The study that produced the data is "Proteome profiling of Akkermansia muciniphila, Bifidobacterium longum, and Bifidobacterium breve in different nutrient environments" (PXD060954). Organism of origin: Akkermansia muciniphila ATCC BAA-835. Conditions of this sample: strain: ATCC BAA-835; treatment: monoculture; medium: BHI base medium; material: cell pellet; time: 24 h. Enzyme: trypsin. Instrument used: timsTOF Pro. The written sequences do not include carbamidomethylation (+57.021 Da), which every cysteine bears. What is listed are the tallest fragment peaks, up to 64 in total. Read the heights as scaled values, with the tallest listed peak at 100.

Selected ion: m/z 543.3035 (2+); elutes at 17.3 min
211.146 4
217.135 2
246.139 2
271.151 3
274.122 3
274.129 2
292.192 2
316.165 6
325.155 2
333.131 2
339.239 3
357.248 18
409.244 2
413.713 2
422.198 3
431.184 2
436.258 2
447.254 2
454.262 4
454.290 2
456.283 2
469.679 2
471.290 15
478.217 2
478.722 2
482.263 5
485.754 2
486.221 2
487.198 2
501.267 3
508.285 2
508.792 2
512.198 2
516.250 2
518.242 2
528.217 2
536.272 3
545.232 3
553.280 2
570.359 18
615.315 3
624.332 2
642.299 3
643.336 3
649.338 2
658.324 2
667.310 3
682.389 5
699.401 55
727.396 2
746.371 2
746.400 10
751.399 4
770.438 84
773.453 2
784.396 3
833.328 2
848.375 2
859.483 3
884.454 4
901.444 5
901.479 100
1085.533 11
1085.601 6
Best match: ALMAEVNPLK (99%)
Theoretical neutral mass: 1084.5951 Da
Bond coverage: 6 of 9
Neutral mass: 1084.592 Da
Stretches of unproven order: A1-L2, P8-K10
Fragment ions: y8 at 901.479 | y7 at 770.438 | y6 at 699.401 | y5 at 570.359 | y3 at 357.248 | y4 at 471.290 | b3 at 316.165 | precursor at 1085.601 | y8-NH3 at 884.454 | y4-NH3 at 454.262 | b6 at 615.315 | y3-H2O at 339.239 | b5 at 516.250